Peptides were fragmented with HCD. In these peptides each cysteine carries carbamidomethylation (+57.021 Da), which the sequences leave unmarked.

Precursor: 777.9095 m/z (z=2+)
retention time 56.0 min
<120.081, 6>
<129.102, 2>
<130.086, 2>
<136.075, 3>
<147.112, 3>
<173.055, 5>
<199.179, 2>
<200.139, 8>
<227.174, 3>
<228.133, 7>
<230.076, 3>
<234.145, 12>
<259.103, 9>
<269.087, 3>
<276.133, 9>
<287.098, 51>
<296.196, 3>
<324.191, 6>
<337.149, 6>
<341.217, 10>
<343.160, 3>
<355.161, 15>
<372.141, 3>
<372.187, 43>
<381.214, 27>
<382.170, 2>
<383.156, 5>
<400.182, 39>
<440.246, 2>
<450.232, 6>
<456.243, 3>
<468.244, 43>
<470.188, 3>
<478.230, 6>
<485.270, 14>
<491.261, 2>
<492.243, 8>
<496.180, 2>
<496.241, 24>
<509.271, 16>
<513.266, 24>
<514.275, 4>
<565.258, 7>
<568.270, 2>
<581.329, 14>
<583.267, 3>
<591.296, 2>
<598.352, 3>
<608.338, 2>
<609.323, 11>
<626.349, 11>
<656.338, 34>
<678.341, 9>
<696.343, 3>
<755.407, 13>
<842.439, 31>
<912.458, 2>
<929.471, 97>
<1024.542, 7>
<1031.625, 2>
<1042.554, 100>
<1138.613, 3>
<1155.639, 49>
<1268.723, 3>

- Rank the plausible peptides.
  GDNLLLSSVFQFSK, almost certain

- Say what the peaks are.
  imm F	120.08
y1-H2O	129.10
y1-NH3	130.09
y1	147.11
b2	173.06
int. LL-CO	199.18
int. NL-CO	200.14
int. LL	227.17
int. NL	228.13
int. DN	230.08
y2	234.15
a3	259.10
b3-H2O	269.09
int. FQ	276.13
b3	287.10
int. NLL	341.22
int. DNL	343.16
a4	372.19
y3	381.21
b4-H2O	382.17
b4-NH3	383.16
b4	400.18
int. DNLL	456.24
a5	485.27
y4-H2O	491.26
y4-NH3	492.24
b5-NH3	496.24
y4	509.27
b5	513.27
a6	598.35
b6-H2O	608.34
b6-NH3	609.32
b6	626.35
y5	656.34
y6	755.41
y7	842.44
y8	929.47
y9-H2O	1024.54
y9	1042.55
y10-NH3	1138.61
y10	1155.64
y11	1268.72

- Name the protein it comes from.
  Centrosomal protein of 170 kDa (CEP170, Q5SW79), residues 1413 to 1426 (not unique: other genes encoding it, 1).

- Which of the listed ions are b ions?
  b2, b3, b4, b5 and b6.